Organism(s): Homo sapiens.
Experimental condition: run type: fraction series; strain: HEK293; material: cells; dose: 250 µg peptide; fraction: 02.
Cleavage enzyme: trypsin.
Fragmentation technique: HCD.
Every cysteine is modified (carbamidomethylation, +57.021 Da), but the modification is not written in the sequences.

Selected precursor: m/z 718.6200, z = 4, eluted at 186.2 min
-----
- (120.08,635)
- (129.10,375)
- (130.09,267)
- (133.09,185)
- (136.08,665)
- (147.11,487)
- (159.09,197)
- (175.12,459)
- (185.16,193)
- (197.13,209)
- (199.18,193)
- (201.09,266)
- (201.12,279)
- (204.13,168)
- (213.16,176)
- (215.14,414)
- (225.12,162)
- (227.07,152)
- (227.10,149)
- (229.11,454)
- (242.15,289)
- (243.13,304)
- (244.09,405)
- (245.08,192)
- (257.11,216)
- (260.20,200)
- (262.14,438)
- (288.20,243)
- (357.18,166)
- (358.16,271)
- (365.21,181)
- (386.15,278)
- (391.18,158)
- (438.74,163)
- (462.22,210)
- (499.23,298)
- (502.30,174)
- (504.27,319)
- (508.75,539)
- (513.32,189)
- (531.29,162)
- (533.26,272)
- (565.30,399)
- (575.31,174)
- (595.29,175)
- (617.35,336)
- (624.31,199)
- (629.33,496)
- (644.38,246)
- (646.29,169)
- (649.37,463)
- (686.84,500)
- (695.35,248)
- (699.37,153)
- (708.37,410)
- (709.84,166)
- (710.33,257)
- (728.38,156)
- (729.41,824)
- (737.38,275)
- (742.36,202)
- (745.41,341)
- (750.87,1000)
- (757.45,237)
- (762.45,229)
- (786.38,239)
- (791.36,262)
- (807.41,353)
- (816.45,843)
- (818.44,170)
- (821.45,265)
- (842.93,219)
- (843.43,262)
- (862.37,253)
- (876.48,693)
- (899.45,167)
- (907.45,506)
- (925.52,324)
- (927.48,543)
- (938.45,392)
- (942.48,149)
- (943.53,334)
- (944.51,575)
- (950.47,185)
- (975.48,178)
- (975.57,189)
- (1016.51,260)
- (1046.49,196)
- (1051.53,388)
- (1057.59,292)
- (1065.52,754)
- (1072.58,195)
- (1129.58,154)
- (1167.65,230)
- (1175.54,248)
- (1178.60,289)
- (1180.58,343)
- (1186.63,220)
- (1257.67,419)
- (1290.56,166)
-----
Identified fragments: [(147.11, "y1 +K"), (260.20, "y2 +L"), (504.27, "y4 +DE"), (617.35, "y5 +I"), (745.41, "y6 +Q"), (816.45, "y7 +A"), (944.51, "y8 +Q"), (1057.59, "y9 +L"), (1186.63, "y10 +E"), (513.32, "b4"), (699.37, "b6 +GE"), (1016.51, "b9 +TTD"), (508.75, "b9(2+)"), (1129.58, "b10 +L"), (565.30, "b10(2+)"), (1257.67, "b11 +Q"), (629.33, "b11(2+)"), (686.84, "b12(2+) +D"), (750.87, "b13(2+) +Q"), (807.41, "b14(2+) +I"), (842.93, "b15(2+) +A"), (907.45, "b16(2+) +E"), (129.10, "y1-18"), (130.09, "y1-17"), (728.38, "y6-17"), (927.48, "y8-17"), (742.36, "b13-17(2+)"), (357.18, "DLQ internal"), (843.43, "b15(2+)+i")]
What it could be: {"RKLDGETTDLQDQIAELQAQIDELK with an M+1 precursor": "90%"}
Monoisotopic mass: 2869.4669 Da | Matched intensity: 35% | Bonds covered: 17 of 24 | Species: Homo sapiens